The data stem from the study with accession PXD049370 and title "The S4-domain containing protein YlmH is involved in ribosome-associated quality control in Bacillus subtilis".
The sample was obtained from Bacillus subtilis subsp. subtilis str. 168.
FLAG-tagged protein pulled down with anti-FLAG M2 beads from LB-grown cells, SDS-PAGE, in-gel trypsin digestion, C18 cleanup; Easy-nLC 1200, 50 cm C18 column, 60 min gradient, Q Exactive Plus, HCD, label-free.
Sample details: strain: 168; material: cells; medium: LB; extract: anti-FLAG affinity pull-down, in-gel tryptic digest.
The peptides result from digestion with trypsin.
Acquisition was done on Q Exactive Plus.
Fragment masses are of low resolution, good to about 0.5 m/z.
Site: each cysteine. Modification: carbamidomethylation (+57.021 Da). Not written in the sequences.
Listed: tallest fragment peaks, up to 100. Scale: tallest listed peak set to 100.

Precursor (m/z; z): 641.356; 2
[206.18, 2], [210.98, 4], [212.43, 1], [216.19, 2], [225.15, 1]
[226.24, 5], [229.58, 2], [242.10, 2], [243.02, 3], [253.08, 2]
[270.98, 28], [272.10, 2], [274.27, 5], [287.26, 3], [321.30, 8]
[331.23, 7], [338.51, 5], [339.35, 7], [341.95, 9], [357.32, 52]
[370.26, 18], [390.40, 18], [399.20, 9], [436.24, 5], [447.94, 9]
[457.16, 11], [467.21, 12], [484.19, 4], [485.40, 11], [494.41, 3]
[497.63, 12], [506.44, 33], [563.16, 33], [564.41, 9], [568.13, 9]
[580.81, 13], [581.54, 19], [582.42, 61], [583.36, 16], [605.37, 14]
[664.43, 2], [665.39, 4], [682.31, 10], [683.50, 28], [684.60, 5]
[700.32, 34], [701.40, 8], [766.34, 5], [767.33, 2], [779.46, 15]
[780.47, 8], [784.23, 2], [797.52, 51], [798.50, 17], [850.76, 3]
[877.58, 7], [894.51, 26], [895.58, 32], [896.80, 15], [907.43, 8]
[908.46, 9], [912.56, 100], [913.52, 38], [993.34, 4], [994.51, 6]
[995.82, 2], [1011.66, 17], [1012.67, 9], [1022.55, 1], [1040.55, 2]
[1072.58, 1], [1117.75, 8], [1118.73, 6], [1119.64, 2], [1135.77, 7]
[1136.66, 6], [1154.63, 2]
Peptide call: (fo)-ELVDNTPKPLK (fairly confident, 90%)
Modified residues: formylation on the N-terminus; Molecular formula: C57H96N14O19; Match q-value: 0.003; Neutral mass: 1280.697 Da; Order not shown by the fragments: none
Fragment ions: 253.08 -> b2-H2O, 339.35 -> y3-H2O, 357.32 -> y3, 370.26 -> b3, 390.40 -> y7-H2O 2+, 447.94 -> y8-H2O 2+, 467.21 -> b4-H2O, 485.40 -> y4, 506.44 -> y9 2+, 563.16 -> y10 2+, 582.42 -> y5, 583.36 -> y5 M+1, 665.39 -> y6-H2O, 682.31 -> b6-H2O, 683.50 -> y6, 684.60 -> y6 M+1, 700.32 -> b6, 701.40 -> b6 M+1, 779.46 -> b7-H2O or y7-H2O, 797.52 -> y7, 798.50 -> y7 M+1, 894.51 -> y8-H2O, 895.58 -> y8-NH3, 907.43 -> b8-H2O, 908.46 -> b8-NH3, 912.56 -> y8, 913.52 -> y8 M+1, 1011.66 -> y9, 1012.67 -> y9 M+1, 1022.55 -> b9, 1135.77 -> b10, 1136.66 -> b10 M+1